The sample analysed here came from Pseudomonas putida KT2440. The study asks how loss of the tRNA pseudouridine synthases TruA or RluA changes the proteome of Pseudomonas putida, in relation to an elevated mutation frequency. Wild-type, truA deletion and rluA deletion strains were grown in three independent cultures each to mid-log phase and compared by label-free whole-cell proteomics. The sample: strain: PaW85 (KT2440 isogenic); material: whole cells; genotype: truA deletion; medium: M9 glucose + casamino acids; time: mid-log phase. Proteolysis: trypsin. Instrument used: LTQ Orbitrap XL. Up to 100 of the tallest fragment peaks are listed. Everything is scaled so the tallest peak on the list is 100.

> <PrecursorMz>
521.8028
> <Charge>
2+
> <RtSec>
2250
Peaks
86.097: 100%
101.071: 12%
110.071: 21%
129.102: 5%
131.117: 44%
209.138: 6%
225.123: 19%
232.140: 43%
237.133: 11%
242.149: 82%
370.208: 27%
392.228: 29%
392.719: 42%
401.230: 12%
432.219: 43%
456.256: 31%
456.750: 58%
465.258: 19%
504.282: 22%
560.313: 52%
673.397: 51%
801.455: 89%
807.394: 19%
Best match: LQQLKAEGR [0.95]
Elemental formula: C44H79N15O14; Error: -2.0 ppm; Intensity explained: 85%; Bonds covered: 6 of 8; From protein: Enzyme (yciI, Q88EG3); Residues: 39-47; Residues the ladder does not order: A6-E7, G8-R9
Assignments: 86.097 (Imm-L/I) | 101.071 (Imm-Q) | 225.123 (b(2)-NH3+) | 232.140 (y(2)+) | 242.149 (b(2)+) | 370.208 (b(3)+) | 392.228 (y(7)-H2O++) | 392.719 (y(7)-NH3++) | 401.230 (y(7)++) | 432.219 (y(4)+) | 456.256 (y(8)-H2O++) | 456.750 (y(8)-NH3++) | 465.258 (y(8)++) | 560.313 (y(5)+) | 673.397 (y(6)+) | 801.455 (y(7)+)